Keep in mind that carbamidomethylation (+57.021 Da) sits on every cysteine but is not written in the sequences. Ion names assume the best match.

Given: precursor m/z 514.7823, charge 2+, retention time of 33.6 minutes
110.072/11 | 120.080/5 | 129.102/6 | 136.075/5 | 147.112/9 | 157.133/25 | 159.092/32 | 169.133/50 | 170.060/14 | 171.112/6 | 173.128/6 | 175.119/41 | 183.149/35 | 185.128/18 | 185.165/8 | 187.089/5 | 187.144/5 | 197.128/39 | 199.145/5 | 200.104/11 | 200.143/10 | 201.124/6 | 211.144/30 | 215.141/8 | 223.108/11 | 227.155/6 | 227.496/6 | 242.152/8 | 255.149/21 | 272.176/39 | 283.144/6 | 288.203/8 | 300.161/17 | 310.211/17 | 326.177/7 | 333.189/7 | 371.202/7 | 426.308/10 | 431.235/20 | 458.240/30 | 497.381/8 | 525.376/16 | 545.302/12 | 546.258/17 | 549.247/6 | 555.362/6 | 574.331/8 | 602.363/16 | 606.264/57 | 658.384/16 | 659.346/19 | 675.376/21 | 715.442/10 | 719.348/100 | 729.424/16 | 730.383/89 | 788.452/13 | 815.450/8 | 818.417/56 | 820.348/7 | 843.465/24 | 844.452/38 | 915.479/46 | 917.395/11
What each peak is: y1 175.119, y4 549.247, y5 606.264, y6 719.348, y7 818.417, y8 915.479, y8(2+) 458.240, b2 211.144, b3 310.211, y3-18 371.202, a2 183.149
Sequences that fit:
- LPVLGCVDR, probability 99%
Modified residues: only the fixed ones
Theoretical neutral mass: 1027.5485 Da
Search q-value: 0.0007
Source protein: Lymphocyte antigen 6 complex locus protein G6c (LY6G6C, A0JNL5)
Position in protein: 28-36
Taxon: Bos taurus
Order taken from the database: C6-D8

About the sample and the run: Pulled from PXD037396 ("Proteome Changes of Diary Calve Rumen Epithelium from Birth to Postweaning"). The sample was taken from Bos taurus. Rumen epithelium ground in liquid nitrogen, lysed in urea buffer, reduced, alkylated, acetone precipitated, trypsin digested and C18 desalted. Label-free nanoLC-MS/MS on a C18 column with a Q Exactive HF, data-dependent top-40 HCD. Sample details: strain: Holstein; material: rumen epithelium. Digestion enzyme: trypsin. For these measurements the instrument was Q Exactive HF and fragmentation was done by HCD.